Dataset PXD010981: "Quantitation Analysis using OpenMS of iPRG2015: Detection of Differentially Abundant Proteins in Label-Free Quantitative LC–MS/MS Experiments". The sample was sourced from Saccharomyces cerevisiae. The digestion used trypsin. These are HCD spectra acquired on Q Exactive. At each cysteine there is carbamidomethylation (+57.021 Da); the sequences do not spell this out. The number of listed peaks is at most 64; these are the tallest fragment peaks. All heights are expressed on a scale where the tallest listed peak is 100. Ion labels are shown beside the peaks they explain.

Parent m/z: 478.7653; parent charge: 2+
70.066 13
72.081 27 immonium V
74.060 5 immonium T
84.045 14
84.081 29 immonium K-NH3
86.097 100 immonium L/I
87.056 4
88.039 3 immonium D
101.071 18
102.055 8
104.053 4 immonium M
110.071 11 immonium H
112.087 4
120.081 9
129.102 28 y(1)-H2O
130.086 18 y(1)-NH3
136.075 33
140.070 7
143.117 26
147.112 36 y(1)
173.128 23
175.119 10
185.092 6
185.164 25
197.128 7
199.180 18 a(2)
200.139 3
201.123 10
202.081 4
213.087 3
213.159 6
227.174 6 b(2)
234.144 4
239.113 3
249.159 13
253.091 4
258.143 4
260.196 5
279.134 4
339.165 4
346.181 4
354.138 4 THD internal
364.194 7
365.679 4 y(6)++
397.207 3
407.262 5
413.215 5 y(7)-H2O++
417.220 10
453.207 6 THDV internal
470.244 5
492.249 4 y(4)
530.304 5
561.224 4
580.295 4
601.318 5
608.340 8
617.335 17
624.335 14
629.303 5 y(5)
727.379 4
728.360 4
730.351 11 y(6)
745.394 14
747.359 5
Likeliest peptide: ILTHDVMK, 98%
Mods: none
Formula: C42H73N11O12S
Calculated monoisotopic mass: 955.5161 Da
Matched intensity: 45%
Backbone bonds with an ion: 4 of 7
Precursor neutral mass: 955.516 Da